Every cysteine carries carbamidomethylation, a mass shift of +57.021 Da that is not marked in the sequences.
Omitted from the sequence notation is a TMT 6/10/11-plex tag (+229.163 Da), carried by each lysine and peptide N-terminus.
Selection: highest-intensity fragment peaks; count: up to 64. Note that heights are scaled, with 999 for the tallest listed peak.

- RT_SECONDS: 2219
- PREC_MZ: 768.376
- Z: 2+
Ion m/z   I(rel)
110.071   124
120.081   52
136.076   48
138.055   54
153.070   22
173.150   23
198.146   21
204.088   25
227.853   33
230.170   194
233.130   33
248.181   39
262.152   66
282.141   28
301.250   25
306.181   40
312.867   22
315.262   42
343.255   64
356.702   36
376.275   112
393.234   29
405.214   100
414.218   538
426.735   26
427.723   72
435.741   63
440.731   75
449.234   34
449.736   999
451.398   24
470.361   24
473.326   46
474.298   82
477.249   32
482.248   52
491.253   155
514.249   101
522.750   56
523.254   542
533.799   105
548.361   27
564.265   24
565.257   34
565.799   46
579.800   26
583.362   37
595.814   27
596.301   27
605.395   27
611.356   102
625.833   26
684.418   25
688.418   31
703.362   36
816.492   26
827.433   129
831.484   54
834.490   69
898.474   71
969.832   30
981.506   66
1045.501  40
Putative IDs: {"IMHTDAM(+15.99)IIDM": 0.98}
Modifications: oxidation on M7; Molecular formula: C62[13C]4H111N14[15N]O20S3; Theoretical neutral mass: 1534.7396 Da; Share of listed intensity explained: 67%; Protein: Retinol-binding protein 3 (RBP3, P10745); Organism: Homo sapiens; Specificity: one end was not made by the enzyme
Peaks accounted for:
110.071  H immonium
230.170  tag ion
315.262  a1
343.255  b1
405.214  b5-H2O++
414.218  b5++
440.731  b6-H2O++
449.736  b6++
474.298  b2
491.253  y4
514.249  b7-H2O++
523.254  b7++
579.800  b8++
583.362  a3
611.356  b3
827.433  b5
898.474  b6
981.506  b7-CH4SO
1045.501  b7

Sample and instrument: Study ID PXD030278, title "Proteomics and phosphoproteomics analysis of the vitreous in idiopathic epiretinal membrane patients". The biological source of the sample is Homo sapiens. Experimental condition: material: vitreous humor. Protease used: trypsin. Fragment spectra were generated by HCD and measured on Orbitrap Exploris 480.